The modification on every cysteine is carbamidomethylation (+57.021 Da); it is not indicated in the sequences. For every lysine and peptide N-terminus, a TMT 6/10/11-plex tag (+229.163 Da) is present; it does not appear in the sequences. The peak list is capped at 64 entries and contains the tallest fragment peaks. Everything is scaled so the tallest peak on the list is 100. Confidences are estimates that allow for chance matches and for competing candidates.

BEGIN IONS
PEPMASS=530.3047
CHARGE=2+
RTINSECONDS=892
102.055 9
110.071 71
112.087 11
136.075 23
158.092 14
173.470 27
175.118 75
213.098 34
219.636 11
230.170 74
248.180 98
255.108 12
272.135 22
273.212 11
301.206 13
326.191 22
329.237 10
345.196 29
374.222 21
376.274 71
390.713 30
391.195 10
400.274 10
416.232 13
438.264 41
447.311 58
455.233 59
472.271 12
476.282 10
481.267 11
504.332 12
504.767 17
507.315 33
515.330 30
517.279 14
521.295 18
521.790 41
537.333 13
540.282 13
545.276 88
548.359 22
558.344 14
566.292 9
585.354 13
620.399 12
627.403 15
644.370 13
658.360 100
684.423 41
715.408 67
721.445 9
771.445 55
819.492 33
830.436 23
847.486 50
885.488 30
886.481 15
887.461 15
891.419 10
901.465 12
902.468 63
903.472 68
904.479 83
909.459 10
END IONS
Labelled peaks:
| m/z | ion |
|---|---|
| 102.06 | imm. E |
| 112.09 | imm. R-17 |
| 158.09 | y1-17 |
| 175.12 | y1 |
| 230.17 | intact tag |
| 272.14 | y2-17 |
| 345.20 | b1 |
| 416.23 | b2 |
| 515.33 | y4 |
| 517.28 | a3 |
| 521.30 | prec-18^2+ |
| 521.79 | prec-17^2+ |
| 545.28 | b3 |
| 644.37 | y5 |
| 658.36 | b4 |
| 715.41 | y6 |
| 771.45 | b5 |
| 885.49 | b6 |
Ranking:
1) DAELLNR, probability 99%
Mods: only the fixed ones
Monoisotopic mass: 1058.5923 Da
Error: +2.4 ppm
Matched intensity: 36%
Cleavages seen: 6 of 6
Source protein: Vacuolar protein sorting-associated protein 54 (CTHT_0028560, G0S7R6)

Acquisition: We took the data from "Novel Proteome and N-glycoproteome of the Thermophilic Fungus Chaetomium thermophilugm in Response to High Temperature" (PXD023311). The biological source of the sample is Thermochaetoides thermophila. Protein digestion was performed with trypsin. The peptide ions were fragmented by HCD; the mass spectrometer was Q Exactive Plus.